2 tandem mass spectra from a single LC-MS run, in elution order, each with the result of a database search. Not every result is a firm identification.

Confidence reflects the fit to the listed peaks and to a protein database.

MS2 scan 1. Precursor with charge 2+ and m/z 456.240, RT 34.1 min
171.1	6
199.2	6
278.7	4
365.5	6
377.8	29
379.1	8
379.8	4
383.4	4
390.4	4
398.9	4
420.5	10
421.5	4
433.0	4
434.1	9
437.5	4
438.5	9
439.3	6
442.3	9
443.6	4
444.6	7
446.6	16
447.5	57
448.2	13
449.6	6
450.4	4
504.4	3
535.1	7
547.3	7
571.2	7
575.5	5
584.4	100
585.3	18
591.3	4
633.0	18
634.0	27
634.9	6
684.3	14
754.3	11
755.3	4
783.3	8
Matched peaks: -
Best hit: no peptide assigned

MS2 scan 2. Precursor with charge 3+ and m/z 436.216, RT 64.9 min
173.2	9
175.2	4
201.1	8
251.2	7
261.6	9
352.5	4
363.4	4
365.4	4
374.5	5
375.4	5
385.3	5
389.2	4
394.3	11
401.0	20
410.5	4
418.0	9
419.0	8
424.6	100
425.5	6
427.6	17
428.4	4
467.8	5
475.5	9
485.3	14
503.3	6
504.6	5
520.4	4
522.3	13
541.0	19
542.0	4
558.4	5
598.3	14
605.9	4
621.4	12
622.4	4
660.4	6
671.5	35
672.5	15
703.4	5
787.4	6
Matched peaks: -
Best hit: no reliable match

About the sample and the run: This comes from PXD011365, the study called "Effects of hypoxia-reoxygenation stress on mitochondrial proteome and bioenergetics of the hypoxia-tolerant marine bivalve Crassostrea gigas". The analysed material came from Magallana gigas. Recorded for this sample: material: gill mitochondria; extract: phosphoprotein-enriched mitochondrial proteins. Proteolysis: trypsin. Fragmentation mode: CID. The fragment scans are low resolution (about ±0.5 m/z).